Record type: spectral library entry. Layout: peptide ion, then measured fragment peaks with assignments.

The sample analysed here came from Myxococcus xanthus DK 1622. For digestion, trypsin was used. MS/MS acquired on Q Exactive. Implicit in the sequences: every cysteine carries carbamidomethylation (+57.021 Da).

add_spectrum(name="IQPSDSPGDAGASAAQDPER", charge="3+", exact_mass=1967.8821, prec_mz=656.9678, peakList=[(147.1124, 72), (159.0761, 80, "AS internal"), (171.1488, 27), (175.1188, 271, "y1"), (185.0914, 83, "PS internal"), (198.0866, 63, "GAS-18 internal"), (200.1021, 27, "AQ internal"), (204.1340, 33), (208.0957, 64), (214.1547, 70, "a2"), (216.0976, 64, "GAS internal"), (225.1228, 221, "b2-17"), (242.1499, 654, "b2"), (244.0916, 103, "QD internal"), (244.1283, 73), (269.1225, 62), (270.1080, 135, "PGD internal"), (300.1172, 98, "PSD internal"), (341.1433, 82, "QDP internal"), (357.1394, 29, "DSPG internal"), (358.1716, 77, "y6(2+)"), (360.1980, 89), (369.1385, 89), (384.1867, 81, "y3-17"), (387.1506, 191, "PSDS internal"), (398.2168, 33), (401.2142, 1000, "y3"), (458.2991, 31), (459.3007, 123), (483.2188, 36), (484.7154, 76), (513.2264, 37), (516.2398, 219, "y4"), (538.2316, 37), (538.3197, 141), (597.2973, 55), (610.2678, 38), (627.2710, 29, "y5-17"), (628.3446, 161), (638.2403, 38), (639.3191, 32), (640.3033, 89), (644.2994, 257, "y5"), (671.2956, 29), (715.3351, 555, "y6"), (727.2842, 75), (760.3561, 62), (766.2971, 63), (784.3137, 142), (786.3746, 396, "y7"), (837.3248, 28), (855.3553, 114), (864.3691, 86, "y18(2+)"), (873.4071, 436, "y8"), (924.3693, 77), (930.4623, 37), (943.4966, 75), (944.4446, 109, "y9"), (983.4311, 32), (1001.4631, 243, "y10"), (1025.4521, 37, "b11"), (1072.4999, 107, "y11"), (1116.5198, 72), (1341.5945, 129, "y14")])
Confidence: 0.99

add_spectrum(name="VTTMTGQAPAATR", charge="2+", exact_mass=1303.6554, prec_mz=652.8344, peakList=[(97.2250, 33), (101.0712, 56, "imm(Q)"), (104.0531, 100, "imm(M)"), (110.0714, 47), (128.1070, 140), (129.1021, 103), (133.0601, 39), (136.0756, 97), (139.0857, 34), (147.1127, 28), (157.0972, 165), (158.0926, 93, "y1-17"), (159.1122, 35), (160.1445, 29), (173.1286, 252, "a2"), (175.1192, 401, "y1"), (183.1127, 290, "b2-18"), (185.0916, 60, "TT-18 internal"), (187.0718, 32), (201.1234, 257, "b2"), (203.1010, 39, "TT internal"), (205.0997, 223, "TM-28 internal"), (229.1161, 34), (233.0950, 211, "TM internal"), (238.1541, 40), (240.1342, 48, "APA internal"), (244.0926, 315), (249.1586, 40), (266.1494, 143), (271.1769, 59), (276.1650, 44, "y2"), (277.1537, 47), (284.1602, 690, "b3-18"), (287.1355, 49, "TGQ internal"), (302.1696, 201, "b3"), (316.1310, 101), (321.1900, 32), (334.1391, 41), (347.2018, 45, "y3"), (348.1197, 39), (358.2087, 56), (366.1308, 34), (407.1552, 134), (417.1788, 33), (498.2562, 40), (515.2942, 700, "y5"), (538.2972, 436), (543.7714, 124, "y11-18(2+)"), (586.3294, 481, "y6"), (626.9727, 33), (636.2947, 57), (714.3835, 159, "y7"), (715.3995, 47), (754.3790, 50, "y8-17"), (771.4100, 966, "y8"), (854.4412, 44, "y9-18"), (872.4588, 1000, "y9"), (1003.5019, 318, "y10"), (1004.4891, 127), (1104.5450, 315, "y11")])
Confidence: 0.99

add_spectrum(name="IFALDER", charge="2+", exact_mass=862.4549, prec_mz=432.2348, peakList=[(61.0116, 13), (66.5305, 113), (69.0707, 34), (70.0660, 75), (72.0816, 112), (74.0609, 11), (84.0451, 38, "imm(E-18)"), (84.0815, 33), (86.0971, 1000, "imm(L/I)"), (87.0446, 23), (87.0559, 25), (89.0604, 222), (90.0555, 28), (98.9846, 21), (101.0603, 70), (101.0713, 73), (102.0555, 24, "imm(E)"), (103.0759, 107), (104.0533, 129), (115.0754, 13), (115.0870, 11), (120.0811, 411, "imm(F)"), (129.1023, 68), (130.0652, 40), (130.0863, 23), (133.0860, 223), (136.0757, 24), (143.1178, 34), (145.0859, 102), (147.1013, 34), (147.1122, 18), (157.1334, 12), (158.0921, 29, "y1-17"), (159.0916, 45), (175.1192, 120, "y1"), (177.1124, 87), (189.0694, 23), (189.1116, 25), (191.1171, 13, "FA-28 internal"), (201.1244, 11), (219.1125, 13, "FA internal"), (219.1495, 12), (221.1386, 11), (233.1648, 276, "a2"), (251.0679, 77), (261.1588, 85, "b2"), (304.1614, 298, "y2"), (332.1969, 11, "b3"), (362.0257, 13), (415.2527, 63), (419.1876, 26, "y3"), (428.2615, 68), (532.2721, 44, "y4"), (598.3655, 36), (603.3096, 301, "y5"), (750.3793, 127, "y6"), (784.4418, 12)])
Confidence: 0.99

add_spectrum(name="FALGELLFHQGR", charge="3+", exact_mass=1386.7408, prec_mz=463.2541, peakList=[(102.0555, 52, "imm(E)"), (103.0548, 24), (110.0717, 68, "imm(H)"), (120.0812, 1000, "imm(F)"), (129.1024, 55), (136.0755, 36), (143.1180, 25, "LG-28 internal"), (157.1338, 72, "AL-28 internal"), (159.0776, 34, "GE-28 internal"), (171.1126, 65, "LG internal"), (175.1188, 59, "y1"), (183.1494, 53), (185.1288, 29, "AL internal"), (185.1650, 10), (187.0717, 67, "GE internal"), (191.1181, 311, "a2"), (199.1806, 12), (211.1443, 41), (215.1395, 22, "EL-28 internal"), (219.1131, 159, "b2"), (232.1407, 46, "y2"), (242.1499, 18, "ALG internal"), (243.1337, 27, "EL internal"), (249.1324, 29, "y4(2+)"), (272.1605, 23), (288.2031, 59), (300.1555, 219, "LGE internal"), (322.6671, 38, "y5(2+)"), (359.0298, 29), (360.0292, 82), (360.1989, 66, "y3"), (361.0269, 33), (371.1928, 12, "ALGE internal"), (379.2085, 32, "y6(2+)"), (385.2484, 36), (413.2410, 50, "LGEL internal"), (430.0894, 41), (431.0865, 11), (435.7507, 41, "y7(2+)"), (497.2580, 166, "y4"), (528.7841, 58, "y9(2+)"), (585.3239, 39, "y10(2+)"), (617.3613, 12), (644.3264, 266, "y5"), (713.3945, 46), (716.4311, 42), (757.4108, 154, "y6"), (798.4806, 37), (826.4772, 35), (829.5138, 20), (870.4924, 57, "y7"), (1056.5560, 47, "y9")])
Confidence: 0.99

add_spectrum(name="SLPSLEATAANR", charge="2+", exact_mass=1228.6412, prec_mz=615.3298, peakList=[(86.0972, 945, "imm(L/I)"), (90.0556, 114), (101.0716, 202), (110.0719, 139), (115.0871, 109, "AA-28 internal"), (120.0813, 330), (129.1025, 721), (136.0758, 407), (143.0814, 124, "AA internal"), (147.1132, 142), (157.0974, 345, "PS-28 internal"), (159.0912, 113), (167.0814, 244, "PS-18 internal"), (169.0971, 87), (173.1287, 1000, "a2"), (175.1191, 419, "y1"), (180.1384, 77), (185.0923, 571, "PS internal"), (187.1444, 125), (200.1026, 78), (201.1234, 316, "b2"), (215.1389, 103, "LE-28 internal"), (216.0977, 122), (221.1288, 178), (227.1031, 150), (242.1362, 133), (243.1346, 93, "LE internal"), (244.1660, 297), (269.1883, 129), (280.1655, 281, "b3-18"), (296.1467, 133), (298.1798, 139, "b3"), (324.1387, 106), (342.1876, 133, "y3-18"), (356.1375, 136), (356.2169, 79), (360.1964, 128, "y3"), (427.2202, 164, "PSLE internal"), (431.2356, 185, "y4"), (470.2578, 76), (490.7462, 77), (498.2537, 92, "PSLEA internal"), (506.2629, 107, "y10-18(2+)"), (515.2702, 849, "y10(2+)"), (532.2852, 387, "y5"), (575.3140, 75), (603.3229, 512, "y6"), (627.2452, 87), (667.3071, 114), (732.3629, 686, "y7"), (758.4166, 194), (759.4078, 95), (817.4395, 100), (845.4474, 654, "y8"), (851.3894, 87), (852.3989, 159), (888.4729, 139), (914.4721, 90, "y9-18"), (915.4880, 185), (932.4789, 597, "y9"), (942.4652, 103), (980.4770, 83), (1029.5337, 580, "y10"), (1101.5699, 117)])
Confidence: 0.99